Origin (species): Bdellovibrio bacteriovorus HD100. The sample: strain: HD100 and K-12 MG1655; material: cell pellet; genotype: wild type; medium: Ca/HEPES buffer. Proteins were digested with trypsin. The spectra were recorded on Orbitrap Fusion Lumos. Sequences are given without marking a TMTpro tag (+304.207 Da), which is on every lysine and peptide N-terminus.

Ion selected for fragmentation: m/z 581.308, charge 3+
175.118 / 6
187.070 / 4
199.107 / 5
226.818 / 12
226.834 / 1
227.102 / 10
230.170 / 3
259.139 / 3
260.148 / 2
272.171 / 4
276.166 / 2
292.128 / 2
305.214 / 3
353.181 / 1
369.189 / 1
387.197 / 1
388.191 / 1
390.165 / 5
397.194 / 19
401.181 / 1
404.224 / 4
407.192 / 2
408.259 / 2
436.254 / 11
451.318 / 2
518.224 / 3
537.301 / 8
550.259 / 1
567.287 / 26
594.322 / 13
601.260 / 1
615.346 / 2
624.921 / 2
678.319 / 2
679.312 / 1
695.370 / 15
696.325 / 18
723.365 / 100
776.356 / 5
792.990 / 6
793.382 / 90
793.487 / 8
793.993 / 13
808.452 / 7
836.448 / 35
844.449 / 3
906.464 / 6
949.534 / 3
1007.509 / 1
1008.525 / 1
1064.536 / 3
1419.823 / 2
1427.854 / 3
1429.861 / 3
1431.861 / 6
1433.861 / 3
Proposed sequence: MTGEILPEYQTR [confident]
Formula: C70[13C]7H125N17[15N]2O24S | Matched intensity: 83% | Backbone bonds with an ion: 11 of 11 | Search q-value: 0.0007 | Measured neutral mass: 1740.902 Da | Stretches of unproven order: none
Labelled peaks:
mz,ion
723.365,b4
793.382,y6
836.448,b5
567.287,y4
397.194,y6²⁺
696.325,y5
695.370,a4
594.322,b3
436.254,b1
227.102,internal PE
537.301,b2
808.452,a5
906.464,y7
175.118,y1
776.356,y6-NH3
199.107,internal PE-CO
390.165,internal PEY
404.224,y3
187.070,internal GE
949.534,b6
305.214,tag ion
518.224,internal PEYQ
259.139,y2-NH3
292.128,internal YQ
276.166,y2
408.259,a1
678.319,y5-H2O
388.191,y6-H2O²⁺
550.259,y4-NH3
387.197,y3-NH3